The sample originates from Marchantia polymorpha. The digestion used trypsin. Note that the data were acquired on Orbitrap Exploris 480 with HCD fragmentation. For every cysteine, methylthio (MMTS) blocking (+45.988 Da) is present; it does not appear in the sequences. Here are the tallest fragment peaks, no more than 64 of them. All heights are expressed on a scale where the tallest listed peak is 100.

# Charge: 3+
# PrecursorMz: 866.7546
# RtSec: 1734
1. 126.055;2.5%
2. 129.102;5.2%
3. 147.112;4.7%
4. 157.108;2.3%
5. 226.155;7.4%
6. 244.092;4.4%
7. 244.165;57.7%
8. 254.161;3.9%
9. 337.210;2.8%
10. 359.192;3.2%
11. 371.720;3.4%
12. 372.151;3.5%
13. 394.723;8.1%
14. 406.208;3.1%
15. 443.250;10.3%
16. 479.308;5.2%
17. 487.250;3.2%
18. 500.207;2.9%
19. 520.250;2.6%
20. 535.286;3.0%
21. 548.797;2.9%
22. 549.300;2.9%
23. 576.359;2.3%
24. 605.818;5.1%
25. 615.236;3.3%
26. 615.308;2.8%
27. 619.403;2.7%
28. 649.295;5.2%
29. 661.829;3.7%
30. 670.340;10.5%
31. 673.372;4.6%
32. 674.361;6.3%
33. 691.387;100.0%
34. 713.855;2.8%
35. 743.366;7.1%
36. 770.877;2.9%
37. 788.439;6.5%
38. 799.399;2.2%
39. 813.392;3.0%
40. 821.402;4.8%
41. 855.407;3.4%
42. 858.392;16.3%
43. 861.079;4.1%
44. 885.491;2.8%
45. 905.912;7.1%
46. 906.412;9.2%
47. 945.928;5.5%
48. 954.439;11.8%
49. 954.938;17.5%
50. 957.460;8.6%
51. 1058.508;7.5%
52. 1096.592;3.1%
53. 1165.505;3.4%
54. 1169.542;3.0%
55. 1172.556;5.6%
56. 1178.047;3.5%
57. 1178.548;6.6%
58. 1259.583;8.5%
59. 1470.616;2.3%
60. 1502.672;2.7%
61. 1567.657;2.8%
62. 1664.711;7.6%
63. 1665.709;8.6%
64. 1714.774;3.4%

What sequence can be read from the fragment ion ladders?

The precursor sits at m/z 866.7546 with charge 3+, so the neutral mass is 2597.242 Da.

We read the y series from the C-terminus, starting from water plus a proton (19.018):
y1 147.112: +128.094 = K
y2 244.165: +97.053 = P
y3 359.192: +115.027 = D
y4 487.250: +128.058 = Q
y5 615.308: +128.058 = Q
y6 743.366: +128.058 = Q
y7 858.392: +115.026 = D
y8 957.460: +99.068 = V
y9 1058.508: +101.048 = T
y10 1172.556: +114.048 = N
y11 1259.583: +87.027 = S
y13 1502.672: +243.089 = a mass that would fit D + Q, or E + N, or G + W
Gap from the last y ion to MH+: 1095.58 = an unresolved gap

b series read N-terminus first; origin at a proton (1.007):
b2 254.161: +253.154 = a mass that would fit P + R
b4 479.308: +225.147 = a mass that would fit K + P
b5 576.359: +97.051 = P
b6 691.387: +115.028 = D
b7 788.439: +97.052 = P
b8 885.491: +97.052 = P
b10 1096.592: +211.101 = a mass that would fit N + P

These singly charged ions give only part of the sequence: <gap 253.154><gap 225.147>PDPP<gap 211.101><gap 243.089>SNTVDQQQDPK.

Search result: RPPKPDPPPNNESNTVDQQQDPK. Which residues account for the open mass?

RP weighs 253.154, for the gap of 253.154.
PK weighs 225.148, for the gap of 225.147.
PN weighs 211.096, for the gap of 211.101.
NE weighs 243.086, for the gap of 243.089.
The whole peptide comes to 2597.247 Da, against 2597.242 measured.

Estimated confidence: 99%
Labelled peaks: 147.112 is y1 +K, 244.165 is y2 +P, 359.192 is y3 +D, 487.250 is y4 +Q, 615.308 is y5 +Q, 743.366 is y6 +Q, 858.392 is y7 +D, 957.460 is y8 +V, 1058.508 is y9 +T, 1172.556 is y10 +N, 1259.583 is y11 +S, 1502.672 is y13 +NE, 905.912 is y16^2 +PPN, 954.439 is y17^2 +P, 254.161 is b2 +RP, 479.308 is b4 +PK, 576.359 is b5 +P, 691.387 is b6 +D, 788.439 is b7 +P, 394.723 is b7^2, 885.491 is b8 +P, 443.250 is b8^2, 1096.592 is b10 +PN, 548.797 is b10^2, 605.818 is b11^2 +N, 670.340 is b12^2 +E, 713.855 is b13^2 +S, 770.877 is b14^2 +N, 821.402 is b15^2 +T, 1178.047 is b21^2, 129.102 is y1-18, 226.155 is y2-18, 945.928 is y17-17^2, 673.372 is b6-18, 674.361 is b6-17, 661.829 is b12-17^2, 1169.542 is b21-17^2, 861.079 is precursor-17^3, 244.092 is int. NE, 372.151 is int. DQQ, 406.208 is int. PPPN, 500.207 is int. DQQQ, 520.250 is int. PPPNN, 535.286 is int. PPKPD, 649.295 is int. PPPNNE, 549.300 is b10^2 13C, 906.412 is y16^2 13C, 954.938 is y17^2 13C, 1178.548 is b21^2 13C